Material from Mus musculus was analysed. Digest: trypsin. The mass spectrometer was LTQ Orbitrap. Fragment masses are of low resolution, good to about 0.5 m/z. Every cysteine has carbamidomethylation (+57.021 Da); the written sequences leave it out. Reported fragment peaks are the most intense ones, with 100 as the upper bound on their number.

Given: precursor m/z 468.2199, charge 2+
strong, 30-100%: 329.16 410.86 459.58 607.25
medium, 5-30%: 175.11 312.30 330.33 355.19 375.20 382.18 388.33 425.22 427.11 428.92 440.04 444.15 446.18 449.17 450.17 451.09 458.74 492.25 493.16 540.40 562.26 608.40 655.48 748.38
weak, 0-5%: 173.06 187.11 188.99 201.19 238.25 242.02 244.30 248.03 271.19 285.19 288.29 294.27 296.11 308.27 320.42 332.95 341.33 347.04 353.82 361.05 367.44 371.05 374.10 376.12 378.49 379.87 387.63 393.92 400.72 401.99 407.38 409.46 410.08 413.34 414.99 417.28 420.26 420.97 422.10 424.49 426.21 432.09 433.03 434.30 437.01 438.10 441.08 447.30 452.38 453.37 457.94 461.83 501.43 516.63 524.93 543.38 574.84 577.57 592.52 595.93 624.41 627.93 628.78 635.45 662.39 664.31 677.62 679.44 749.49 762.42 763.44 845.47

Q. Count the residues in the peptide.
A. Residues: 8.

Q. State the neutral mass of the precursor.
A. 934.425 Da, from (m/z − 1.00728) × 2.

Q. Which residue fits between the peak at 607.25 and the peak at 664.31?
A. A difference of 57.06 is observed; it matches glycine (G), residue mass 57.02.

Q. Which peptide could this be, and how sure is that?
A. DGYRDGPR [98%]

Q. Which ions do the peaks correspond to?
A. 175.11 is y1, 329.16 is y3, 763.44 is y6, 382.18 is y6++, 410.86 is y7++, 173.06 is b2, 492.25 is b4, 607.25 is b5, 664.31 is b6, 459.58 is prec-H2O++, 493.16 is b4 isotope, 608.40 is b5 isotope

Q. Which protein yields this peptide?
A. Eukaryotic translation initiation factor 4B (Eif4b, Q8BGD9), residues 239 to 246.

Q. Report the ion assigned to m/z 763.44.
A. Ion y6 is the peak at m/z 763.44: the last 6 residues (YRDGPR), charge 1+.

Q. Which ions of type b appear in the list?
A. b2, b4, b5 and b6.